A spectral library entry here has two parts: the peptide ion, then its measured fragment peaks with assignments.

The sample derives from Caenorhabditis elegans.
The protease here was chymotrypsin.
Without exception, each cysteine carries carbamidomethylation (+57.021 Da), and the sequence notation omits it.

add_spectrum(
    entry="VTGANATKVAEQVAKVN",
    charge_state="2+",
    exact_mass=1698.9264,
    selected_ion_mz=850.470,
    mz_values=np.array([155.118,159.077,173.129,183.113,183.150,186.088,200.140,215.139,228.171,230.114,232.129,240.098,240.135,243.109,245.077,258.109,258.145,270.108,288.119,299.208,301.188,318.112,329.146,329.183,344.158,360.225,395.130,397.184,398.166,398.276,415.193,426.199,428.215,431.262,433.139,458.227,469.241,499.252,514.264,523.189,585.338,589.262,597.298,615.307,655.377,726.412,743.403,756.427,814.445,825.471,827.463,842.471,913.509,941.511,957.533,1042.556,1140.603,1153.598,1170.616,1241.655,1269.678,1323.707,1340.728,1567.885]),
    intensity_values=np.array([13.2,12.9,32.6,15.0,23.7,21.7,100.0,12.9,14.1,20.7,20.5,16.1,50.0,22.1,48.4,19.6,22.5,17.7,18.0,27.3,25.1,25.1,26.8,28.3,15.9,64.6,13.7,16.6,17.1,16.1,31.3,19.4,48.2,36.5,19.9,16.8,15.1,23.2,22.8,27.5,13.9,14.1,13.2,20.1,29.8,42.9,21.1,15.3,12.9,30.1,25.1,46.8,33.3,19.1,17.4,28.7,16.2,13.1,53.3,16.7,18.1,20.4,21.0,14.7]),
    annotation=["","internal-TG","a_2","b_2-H2O","","internal-AN","internal-AK","","internal-KV","internal-TGA","y_2","internal-EQ-H2O","b_3-H2O","internal-GAN","","internal-EQ","b_3","","","internal-KVA","a_4","","internal-AEQ","b_4","internal-TGAN","y_3","","","","internal-VAKV","","b_5-NH3","internal-VAEQ","y_4","","","","","b_6","","","","b_7-H2O","b_7","","","b_8","","","","","b_9","b_10","","y_9","b_11","","b_12-NH3","b_12","","b_13","","b_14","b_16"]
)
Confidence: 0.99

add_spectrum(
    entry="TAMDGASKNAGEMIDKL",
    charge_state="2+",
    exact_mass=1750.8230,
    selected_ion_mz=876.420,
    mz_values=np.array([145.097,173.092,198.124,209.093,216.135,226.119,243.171,244.093,244.130,247.075,260.197,262.140,304.097,318.113,327.131,339.203,345.141,357.214,360.160,372.152,375.134,375.225,389.150,398.168,416.179,419.161,458.172,488.310,500.247,503.194,529.209,547.221,587.280,619.350,631.289,715.339,718.321,762.350,775.341,790.880,805.415,830.365,831.399,846.381,858.380,946.430,947.429,959.463,961.407,990.495,1074.502,1092.445,1118.589,1133.491,1189.522,1205.623,1264.533,1276.658,1320.564,1333.679,1448.705,1492.644,1639.751,1734.826]),
    intensity_values=np.array([81.3,85.9,11.8,25.7,26.3,100.0,24.0,13.0,78.6,19.5,89.9,13.7,20.1,20.9,13.2,9.5,9.3,18.9,11.9,18.6,9.8,56.3,9.8,20.7,13.1,16.8,9.0,12.3,9.7,14.3,14.6,12.3,17.3,19.4,16.0,9.6,15.3,9.0,9.7,14.1,18.8,11.7,12.6,12.7,9.3,14.4,34.4,9.2,21.2,30.5,18.8,11.4,18.3,38.1,18.7,30.9,20.9,9.5,10.6,34.0,28.0,21.6,11.8,11.0]),
    annotation=["a_2","b_2","internal-SK-H2O","","internal-SK","","y_2-NH3","internal-DGA","internal-DK","internal-MD","y_2","","internal-MDG","internal-AMD","","","","y_3-H2O","internal-MID","internal-NAGE","internal-AMDG","y_3","internal-AGEM","","","b_4","b_5-H2O","y_4","","","b_6-H2O","b_6","","y_5","","","","b_8","","","y_7","","","","b_9-H2O","","b_10","","","y_9","","","y_10","b_12","","y_11","b_13","y_12","","y_13","y_14","b_15","",""]
)
Confidence: 0.99

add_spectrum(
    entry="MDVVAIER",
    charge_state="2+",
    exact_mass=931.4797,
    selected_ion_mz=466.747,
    mz_values=np.array([102.055,104.053,110.071,112.087,116.071,120.081,126.055,129.102,136.076,143.118,145.061,157.109,157.134,166.087,171.113,171.150,174.059,175.090,175.119,185.129,185.165,188.071,199.144,201.070,201.124,205.098,215.103,215.140,219.080,226.119,237.088,243.134,247.075,267.638,269.125,270.182,284.197,287.136,300.138,304.162,314.172,318.149,320.125,322.188,346.144,354.214,357.214,372.225,385.209,387.200,399.207,400.220,417.247,437.216,453.247,471.257,488.284,534.269,570.327,587.353,660.373,686.421,801.449,893.425]),
    intensity_values=np.array([2.3,26.6,2.0,2.1,2.2,7.9,2.3,19.0,4.1,6.8,2.1,2.0,6.7,7.4,6.4,11.2,15.8,1.9,41.6,7.9,5.5,6.7,5.9,20.3,2.8,4.0,5.4,3.4,30.2,4.5,1.8,5.1,97.1,3.3,10.7,7.8,3.2,16.9,5.2,7.9,8.4,3.8,2.0,3.3,22.7,1.9,1.9,3.2,8.6,2.5,2.3,9.6,17.4,2.9,2.2,7.6,95.1,7.8,3.7,100.0,2.6,59.1,58.1,8.9]),
    annotation=["imm. E","imm. M","","imm. R-NH3","","","","","","internal-VA-CO","","y_1-H2O","internal-AI-CO","","internal-VA","internal-VV-CO","","","y_1","internal-AI","","","internal-VV","","","","internal-DV","internal-IE-CO","a_2","","","internal-IE","b_2","","","internal-VVA","internal-VAI","y_2-NH3","","y_2","internal-DVV","a_3","","","b_3","","","","internal-DVVA","","","y_3-NH3","y_3","","","y_4-NH3","y_4","","y_5-NH3","y_5","","y_6","y_7",""]
)
Confidence: 0.99

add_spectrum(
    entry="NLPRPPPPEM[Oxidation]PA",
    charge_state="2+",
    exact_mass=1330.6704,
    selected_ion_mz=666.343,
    mz_values=np.array([129.102,141.102,155.118,173.092,183.113,187.108,195.113,200.140,212.140,225.087,228.135,230.150,232.112,242.150,254.162,257.140,270.145,273.165,283.130,285.135,289.675,310.177,334.144,338.201,357.213,366.193,374.137,384.204,426.146,444.156,453.292,459.731,467.240,481.289,485.253,501.176,502.301,503.302,518.262,520.781,551.340,593.294,601.298,620.250,657.292,690.347,743.414,754.346,771.416,787.402,826.458,851.400,854.453,918.452,943.498,970.547,998.544,1037.589,1040.554,1053.585,1081.580,1104.553,1145.580,1267.683]),
    intensity_values=np.array([15.9,2.8,3.0,3.7,9.7,100.0,4.0,42.2,3.0,2.6,8.3,3.8,3.7,3.4,14.8,22.4,4.1,3.2,4.8,33.2,9.2,2.9,6.4,4.1,2.7,25.9,2.9,9.6,4.4,6.8,4.3,7.1,4.3,20.9,2.9,2.9,2.7,6.3,4.3,3.1,3.0,4.9,3.4,2.6,4.0,2.9,3.9,3.4,26.7,5.4,5.7,9.4,14.5,19.7,3.4,15.4,59.6,3.6,26.5,22.1,27.6,15.5,17.9,11.6]),
    annotation=["","","","","","y_2","","a_2","","","b_2","","","","","","y_3-CH4SO","","","","","","y_3","b_6^2+","","","internal-PEM[Oxidation]","","","","a_4","","","b_4","","","","","internal-PPPPE","","","y_6-CH4SO","","","y_6","y_7-CH4SO","","y_7","","y_8-CH4SO","","y_8","","","y_9-CH4SO","a_9","b_9","","y_10-CH4SO","","b_10-CH4SO","y_10","b_10",""]
)
Confidence: 0.99